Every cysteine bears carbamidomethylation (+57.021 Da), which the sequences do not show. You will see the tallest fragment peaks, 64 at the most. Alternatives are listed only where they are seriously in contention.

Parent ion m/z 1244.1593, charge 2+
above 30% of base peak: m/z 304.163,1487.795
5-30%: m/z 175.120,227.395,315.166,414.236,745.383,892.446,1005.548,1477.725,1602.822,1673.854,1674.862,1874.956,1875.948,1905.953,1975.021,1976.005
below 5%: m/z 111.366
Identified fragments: 175.120 = y1 | 304.163 = y2 | 315.166 = b3 | 414.236 = b4 | 745.383 = y7 | 892.446 = y8 | 1005.548 = y9 | 1487.795 = y14 | 1602.822 = y15 | 1673.854 = y16 | 1674.862 = y16 iso1 | 1975.021 = y19
Best hit: VSQVVTSLADPSANIIFGAVVDER
Match probability: 0.90
Modified residues: none
Formula: C109H179N29O37
Mass error: +1.0 ppm
Matched intensity: 75%
Order not fixed by the main ion series: V1-Q3, T6-L8, P11-I15, G18-D22

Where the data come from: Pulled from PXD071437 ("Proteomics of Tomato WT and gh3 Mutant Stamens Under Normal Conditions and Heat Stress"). Sample: Solanum lycopersicum. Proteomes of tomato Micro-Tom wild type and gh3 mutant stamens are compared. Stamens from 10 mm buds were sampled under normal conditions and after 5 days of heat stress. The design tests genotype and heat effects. Conditions of this sample: strain: Micro-Tom; material: stamens from 10 mm floral buds. The digestion used trypsin. Measured on Q Exactive.